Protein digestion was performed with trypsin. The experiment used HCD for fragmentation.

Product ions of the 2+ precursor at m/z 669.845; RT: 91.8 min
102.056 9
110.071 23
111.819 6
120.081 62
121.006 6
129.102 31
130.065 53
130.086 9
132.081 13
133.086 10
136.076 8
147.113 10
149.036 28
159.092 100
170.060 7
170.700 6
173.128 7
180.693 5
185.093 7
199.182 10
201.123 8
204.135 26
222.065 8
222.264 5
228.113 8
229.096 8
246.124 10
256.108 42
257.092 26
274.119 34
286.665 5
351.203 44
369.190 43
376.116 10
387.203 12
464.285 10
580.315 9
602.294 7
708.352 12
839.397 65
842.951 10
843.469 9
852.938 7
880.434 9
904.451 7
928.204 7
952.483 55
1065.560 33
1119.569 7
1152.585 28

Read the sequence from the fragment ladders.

Precursor at m/z 669.845 and 2+, hence neutral mass 1337.675 Da.

y series, reading in from the C-terminus, initial value water plus a proton (19.018):
y1 147.113: +128.095 = K
y2 204.135: +57.022 = G
y3 351.203: +147.068 = F
y4 464.285: +113.082 = L/I
y6 708.352: +244.067 = a gap consistent with D + E
y7 839.397: +131.045 = M
y8 952.483: +113.086 = L/I
y9 1065.560: +113.077 = L/I
y10 1152.585: +87.025 = S
Intact peptide (MH+) less the final y ion: 186.10 = W

b ladder as read from the N-terminus, with a proton (1.007) as the base:
b2 274.119: +273.112 = a gap consistent with C(+57.02) + L/I, or S + W
b3 387.203: +113.084 = L/I

Partial sequence: WSLLM[gap 244.067]LFGK. L = Leu or Ile.

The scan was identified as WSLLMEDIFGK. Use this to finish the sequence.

- ED: calculated 244.070, observed 244.067
Peptide mass: 1337.669 Da (calculated).

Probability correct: 99%
Ions assigned: imm E 102.056 | imm F 120.081 | y1-H2O 129.102 | y1-NH3 130.086 | y1 147.113 | imm W 159.092 | int. SL-CO 173.128 | int. SL 201.123 | y2 204.135 | a2 246.124 | b2-H2O 256.108 | b2 274.119 | y3 351.203 | b3-H2O 369.190 | int. MED 376.116 | b3 387.203 | y4 464.285 | y6 708.352 | y7 839.397 | y8 952.483 | y9 1065.560 | y10 1152.585